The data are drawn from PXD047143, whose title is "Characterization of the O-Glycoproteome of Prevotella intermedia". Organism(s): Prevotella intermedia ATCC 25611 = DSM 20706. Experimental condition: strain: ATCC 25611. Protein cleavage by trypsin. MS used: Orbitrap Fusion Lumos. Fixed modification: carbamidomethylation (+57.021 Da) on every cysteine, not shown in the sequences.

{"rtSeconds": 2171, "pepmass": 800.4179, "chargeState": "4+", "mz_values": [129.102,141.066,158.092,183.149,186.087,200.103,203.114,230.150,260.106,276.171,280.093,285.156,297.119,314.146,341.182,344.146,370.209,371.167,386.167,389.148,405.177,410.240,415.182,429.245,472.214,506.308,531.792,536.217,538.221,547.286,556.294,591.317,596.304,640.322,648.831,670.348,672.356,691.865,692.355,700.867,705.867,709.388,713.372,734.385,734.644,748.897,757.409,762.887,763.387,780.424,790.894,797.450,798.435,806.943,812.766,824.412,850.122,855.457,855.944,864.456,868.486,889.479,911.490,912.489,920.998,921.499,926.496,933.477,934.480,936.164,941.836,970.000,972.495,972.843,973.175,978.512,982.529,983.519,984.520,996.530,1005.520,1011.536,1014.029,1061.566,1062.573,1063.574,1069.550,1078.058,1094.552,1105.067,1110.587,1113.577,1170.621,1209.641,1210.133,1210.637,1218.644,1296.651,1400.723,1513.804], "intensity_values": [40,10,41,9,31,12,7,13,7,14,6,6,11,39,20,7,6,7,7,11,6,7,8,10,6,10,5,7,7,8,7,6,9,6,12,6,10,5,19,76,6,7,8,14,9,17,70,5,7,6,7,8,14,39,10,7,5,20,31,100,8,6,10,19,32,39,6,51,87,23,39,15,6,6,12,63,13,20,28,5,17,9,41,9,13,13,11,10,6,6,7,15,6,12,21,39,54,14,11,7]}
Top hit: NAQGTTKPIAQADIDVLGGQFRPITEAMQK (confidence 90%)
Formula: C138H228N40O45S
Error: -2.4 ppm
Matched intensity: 15%
Organism: Prevotella intermedia
Precursor neutral mass: 3197.642 Da
Order not fixed by the main ion series: N1-A2, T6-I9, I14-D15, V16-K30
Assigned peaks:
mz,ion
158.092,a_2
129.102,y_1-H2O
314.146,b_3
186.087,b_2
1296.651,b_13
982.529,b_10
648.831,b_13^2
297.119,b_3-NH3
911.490,b_9
547.286,b_11-NH3^2
763.387,y_21^3
1110.587,b_11
371.167,b_4
640.322,b_13-NH3^2
591.317,b_12^2
472.214,b_5
762.887,b_15^2
Looks chimeric with: MGAEFKPTNDFALR/2 at m/z 798.89, with b_3 260.106, b_4 389.148, y_4 506.308, b_5 536.217, y_8 933.477, y_9 1061.566